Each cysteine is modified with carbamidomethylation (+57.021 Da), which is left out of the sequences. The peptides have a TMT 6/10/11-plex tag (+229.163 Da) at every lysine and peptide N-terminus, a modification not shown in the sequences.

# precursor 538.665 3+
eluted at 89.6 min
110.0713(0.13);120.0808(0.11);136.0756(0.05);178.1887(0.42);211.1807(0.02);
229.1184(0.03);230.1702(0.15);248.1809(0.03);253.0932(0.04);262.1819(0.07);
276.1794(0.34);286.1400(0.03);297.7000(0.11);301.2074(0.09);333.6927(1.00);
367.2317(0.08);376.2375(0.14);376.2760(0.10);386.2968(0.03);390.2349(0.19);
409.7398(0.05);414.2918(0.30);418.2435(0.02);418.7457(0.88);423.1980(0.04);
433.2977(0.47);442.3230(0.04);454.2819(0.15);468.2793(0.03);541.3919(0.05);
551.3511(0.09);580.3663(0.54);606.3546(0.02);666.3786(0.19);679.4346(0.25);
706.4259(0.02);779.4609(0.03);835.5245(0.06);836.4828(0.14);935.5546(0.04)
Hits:
- AIHDLGVVFGK [99%]
PTMs: only the fixed ones
Chemical formula: C70[13C]8H126N16[15N]2O18
Calculated monoisotopic mass: 1612.9707 Da
Share of listed intensity explained: 81%
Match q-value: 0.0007
Species: Homo sapiens
Observed mass: 1612.973 Da
Matched peaks: y1+ 376.2760 | y2+ 433.2977 | y3+ 580.3663 | y4+ 679.4346 | y6+ 835.5245 | b1+ 301.2074 | b2+ 414.2918 | b3+ 551.3511 | b3++ 276.1794 | b4+ 666.3786 | b4++ 333.6927 | b5+ 779.4609 | b5++ 390.2349 | b6+ 836.4828 | b6++ 418.7457 | b7+ 935.5546 | b7++ 468.2793 | b6-H2O++ 409.7398 | a2+ 386.2968 | int DL 229.1184 | int HD 253.0932 | int DLG 286.1400 | int HDLG 423.1980 | H immonium 110.0713 | F immonium 120.0808 | cleaved tag 230.1702

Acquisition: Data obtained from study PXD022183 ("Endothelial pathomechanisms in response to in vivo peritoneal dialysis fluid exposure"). organism=Homo sapiens. The digestion used trypsin. MS instrument: Q Exactive | fragmentation: HCD.